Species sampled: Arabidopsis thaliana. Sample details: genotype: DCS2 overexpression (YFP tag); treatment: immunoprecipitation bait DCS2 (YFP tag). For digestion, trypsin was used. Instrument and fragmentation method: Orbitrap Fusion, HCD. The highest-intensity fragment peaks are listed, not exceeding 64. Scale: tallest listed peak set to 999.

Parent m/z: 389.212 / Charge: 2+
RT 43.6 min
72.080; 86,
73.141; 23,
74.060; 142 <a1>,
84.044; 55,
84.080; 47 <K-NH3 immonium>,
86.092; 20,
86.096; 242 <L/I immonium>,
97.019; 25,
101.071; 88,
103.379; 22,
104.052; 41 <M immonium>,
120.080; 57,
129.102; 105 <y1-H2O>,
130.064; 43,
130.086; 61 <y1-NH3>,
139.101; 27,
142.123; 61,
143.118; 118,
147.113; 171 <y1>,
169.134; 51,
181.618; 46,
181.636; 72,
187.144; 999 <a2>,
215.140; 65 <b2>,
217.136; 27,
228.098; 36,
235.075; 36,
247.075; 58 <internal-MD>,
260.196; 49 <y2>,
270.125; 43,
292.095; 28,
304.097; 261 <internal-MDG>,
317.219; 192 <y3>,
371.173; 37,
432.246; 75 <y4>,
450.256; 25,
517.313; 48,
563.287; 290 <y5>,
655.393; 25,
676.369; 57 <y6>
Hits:
1. TLMDGLK	0.99
Mods: none
Intensity explained: 72%
Cleavages seen: 6 of 6
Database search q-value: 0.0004
Neutral mass: 776.409 Da
Order not shown by the fragments: none